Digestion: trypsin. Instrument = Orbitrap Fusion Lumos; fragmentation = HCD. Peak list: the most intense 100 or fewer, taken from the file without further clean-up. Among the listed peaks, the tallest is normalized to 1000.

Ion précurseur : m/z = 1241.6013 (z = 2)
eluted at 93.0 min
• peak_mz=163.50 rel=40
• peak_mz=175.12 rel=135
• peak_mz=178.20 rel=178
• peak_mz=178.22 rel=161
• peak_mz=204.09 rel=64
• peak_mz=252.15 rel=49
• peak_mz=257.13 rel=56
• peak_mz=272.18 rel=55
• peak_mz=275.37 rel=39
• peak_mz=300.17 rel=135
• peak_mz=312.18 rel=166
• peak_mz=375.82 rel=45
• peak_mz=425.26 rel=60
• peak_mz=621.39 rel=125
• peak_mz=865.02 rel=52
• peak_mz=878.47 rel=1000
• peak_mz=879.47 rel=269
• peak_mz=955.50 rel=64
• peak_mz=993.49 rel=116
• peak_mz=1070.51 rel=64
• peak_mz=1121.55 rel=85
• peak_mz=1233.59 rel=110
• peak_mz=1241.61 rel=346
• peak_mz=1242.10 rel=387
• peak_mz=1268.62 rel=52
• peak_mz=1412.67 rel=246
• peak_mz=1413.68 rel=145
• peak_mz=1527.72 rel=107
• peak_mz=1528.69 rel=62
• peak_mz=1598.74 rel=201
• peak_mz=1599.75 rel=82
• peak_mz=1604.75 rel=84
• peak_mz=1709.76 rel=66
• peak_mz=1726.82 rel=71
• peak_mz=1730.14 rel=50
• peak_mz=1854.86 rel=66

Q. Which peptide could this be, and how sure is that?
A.
1. WLLSQQQADGSFQDPC[+57.0215]PVIHR - 99%

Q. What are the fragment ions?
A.
m/z 175.12: y1
m/z 272.18: a2
m/z 300.17: b2
m/z 312.18: y2
m/z 425.26: y3
m/z 621.39: y5
m/z 878.47: y7
m/z 879.47: y7 M+1
m/z 955.50: b8
m/z 993.49: y8
m/z 1070.51: b9
m/z 1121.55: y9
m/z 1241.61: precursor²⁺
m/z 1242.10: precursor²⁺ M+1
m/z 1268.62: y10
m/z 1412.67: y12
m/z 1413.68: y12 M+1
m/z 1527.72: y13
m/z 1598.74: y14
m/z 1599.75: y14 M+1
m/z 1604.75: b14
m/z 1709.76: y15-NH3
m/z 1726.82: y15
m/z 1854.86: y16

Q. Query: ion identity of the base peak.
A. Peak m/z 878.47 -> y7: the last 7 residues (PCPVIHR), charge 1+.

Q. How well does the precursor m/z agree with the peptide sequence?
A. m/z calculated: 1241.6002. Resulting error: +0.9 ppm.

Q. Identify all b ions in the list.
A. b2, b8, b9 and b14.

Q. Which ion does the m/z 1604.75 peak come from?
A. You are looking at b14 at m/z 1604.75, which corresponds to the first 14 residues (WLLSQQQADGSFQD), charge 1+.